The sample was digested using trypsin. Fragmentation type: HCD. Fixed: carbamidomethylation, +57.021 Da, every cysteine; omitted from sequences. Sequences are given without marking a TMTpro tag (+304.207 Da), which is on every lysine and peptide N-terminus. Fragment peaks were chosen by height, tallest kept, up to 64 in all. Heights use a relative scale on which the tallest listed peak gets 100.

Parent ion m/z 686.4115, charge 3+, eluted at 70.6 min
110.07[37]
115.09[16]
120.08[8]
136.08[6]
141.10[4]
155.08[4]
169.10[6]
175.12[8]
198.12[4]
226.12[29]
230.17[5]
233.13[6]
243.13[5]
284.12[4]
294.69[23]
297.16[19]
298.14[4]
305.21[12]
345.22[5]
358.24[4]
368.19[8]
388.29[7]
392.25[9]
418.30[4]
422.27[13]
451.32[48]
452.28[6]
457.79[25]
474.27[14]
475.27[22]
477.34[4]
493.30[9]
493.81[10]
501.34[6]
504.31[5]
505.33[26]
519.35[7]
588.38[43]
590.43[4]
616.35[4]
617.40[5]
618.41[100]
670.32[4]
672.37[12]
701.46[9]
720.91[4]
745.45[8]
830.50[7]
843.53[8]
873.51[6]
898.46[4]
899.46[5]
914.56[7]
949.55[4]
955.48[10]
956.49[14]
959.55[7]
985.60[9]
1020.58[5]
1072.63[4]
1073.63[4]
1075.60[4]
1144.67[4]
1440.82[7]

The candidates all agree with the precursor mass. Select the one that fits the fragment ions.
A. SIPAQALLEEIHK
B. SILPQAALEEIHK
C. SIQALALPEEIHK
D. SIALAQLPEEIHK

Best fit: B
The b and y ions that match come to 10 for A, 13 for B, 8 for C and 8 for D.

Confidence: 0.99
Fragment assignments:
618.41 b3
451.32 y1
588.38 y2
110.07 H immonium
226.12 internal-PQ
505.33 b2
294.69 y2(2+)
297.16 internal-PQA
305.21 intact tag
701.46 y3
985.60 b7
392.25 b1
843.53 b5
368.19 internal-PQAA
830.50 y4
914.56 b6
959.55 y5
243.13 internal-LE
198.12 internal-PQ-28
1073.63 y6 13C
1072.63 y6
477.34 a2